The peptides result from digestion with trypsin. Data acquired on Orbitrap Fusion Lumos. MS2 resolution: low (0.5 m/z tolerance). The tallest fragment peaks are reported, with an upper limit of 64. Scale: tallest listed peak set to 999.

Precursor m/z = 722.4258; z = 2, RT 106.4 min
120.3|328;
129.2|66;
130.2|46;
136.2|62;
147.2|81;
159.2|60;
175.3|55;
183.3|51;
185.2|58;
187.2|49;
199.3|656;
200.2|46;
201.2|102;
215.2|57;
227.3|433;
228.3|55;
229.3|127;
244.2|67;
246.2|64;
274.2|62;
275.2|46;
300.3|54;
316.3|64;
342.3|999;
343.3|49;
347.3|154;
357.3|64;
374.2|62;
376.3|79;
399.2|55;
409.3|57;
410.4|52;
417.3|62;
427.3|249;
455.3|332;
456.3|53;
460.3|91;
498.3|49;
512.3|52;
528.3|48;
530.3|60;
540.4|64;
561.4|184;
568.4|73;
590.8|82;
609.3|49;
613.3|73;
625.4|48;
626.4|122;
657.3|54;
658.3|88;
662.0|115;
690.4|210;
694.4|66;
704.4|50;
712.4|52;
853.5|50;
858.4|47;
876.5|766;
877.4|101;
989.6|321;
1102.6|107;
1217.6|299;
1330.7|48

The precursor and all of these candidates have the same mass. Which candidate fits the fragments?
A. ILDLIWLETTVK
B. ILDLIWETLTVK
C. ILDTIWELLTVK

B
Matches among the b and y ions: 14 for A, 16 for B and 10 for C.

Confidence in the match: 99%
Annotation:
342.3	b3
876.5	y7
199.3	a2
227.3	b2
455.3	b4
989.6	y8
1217.6	y10
427.3	a4
690.4	y6
561.4	y5
347.3	y3
229.3	y2-17
1102.6	y9
877.4	y7 13C
460.3	y4
147.2	y1
568.4	b5
246.2	y2
540.4	a5
159.2	immonium W
456.3	b4 13C
1330.7	y11
858.4	y7-18